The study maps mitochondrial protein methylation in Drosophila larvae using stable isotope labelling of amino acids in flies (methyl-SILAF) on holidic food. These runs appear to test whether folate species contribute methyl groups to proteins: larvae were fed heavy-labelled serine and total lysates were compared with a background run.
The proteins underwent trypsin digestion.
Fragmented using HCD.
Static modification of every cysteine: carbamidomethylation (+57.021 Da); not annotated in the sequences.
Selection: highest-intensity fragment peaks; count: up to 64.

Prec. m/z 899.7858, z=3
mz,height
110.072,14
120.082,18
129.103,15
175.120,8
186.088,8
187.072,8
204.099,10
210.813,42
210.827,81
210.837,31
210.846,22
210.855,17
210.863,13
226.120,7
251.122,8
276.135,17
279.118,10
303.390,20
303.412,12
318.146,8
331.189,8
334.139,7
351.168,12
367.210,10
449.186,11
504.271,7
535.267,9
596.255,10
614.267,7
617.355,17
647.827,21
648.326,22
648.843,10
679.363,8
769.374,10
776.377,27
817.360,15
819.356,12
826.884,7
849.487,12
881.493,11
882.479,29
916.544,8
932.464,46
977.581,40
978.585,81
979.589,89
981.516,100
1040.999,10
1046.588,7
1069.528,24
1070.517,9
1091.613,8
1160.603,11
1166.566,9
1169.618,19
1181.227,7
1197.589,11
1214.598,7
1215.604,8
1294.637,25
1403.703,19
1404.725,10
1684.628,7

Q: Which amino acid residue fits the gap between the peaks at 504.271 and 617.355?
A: Spacing 113.084 -> leucine or isoleucine (L/I), residue mass 113.084.

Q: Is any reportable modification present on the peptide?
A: Yes. Mods: deamidation on N10.

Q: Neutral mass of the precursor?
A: That works out to 2696.336 Da: (m/z − 1.00728) × 3.

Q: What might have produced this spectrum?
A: {"KTHHLVTVEN[+0.9840]GWPQHGVGAEICAR": "99%"}

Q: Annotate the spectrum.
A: 110.072 (Imm-H) | 175.120 (y(1)) | 367.210 (b(3)) | 504.271 (b(4)) | 535.267 (y(10)(2+)) | 617.355 (b(5)) | 647.827 (y(12)(2+)) | 648.326 (y(12)(2+) isotope) | 769.374 (y(14)(2+)) | 776.377 (y(7)) | 826.884 (y(15)(2+)) | 916.544 (b(8)) | 932.464 (y(9)) | 1040.999 (y(19)(2+)) | 1069.528 (y(10)) | 1160.603 (b(10)) | 1197.589 (y(11)) | 1294.637 (y(12)) | 1403.703 (b(12))

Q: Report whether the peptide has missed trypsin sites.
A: 1; cleavage was missed after K1.

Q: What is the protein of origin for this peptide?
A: Pyruvate dehydrogenase E1 component subunit beta, mitochondrial (Pdhb, Q7K5K3), residues 281 to 304.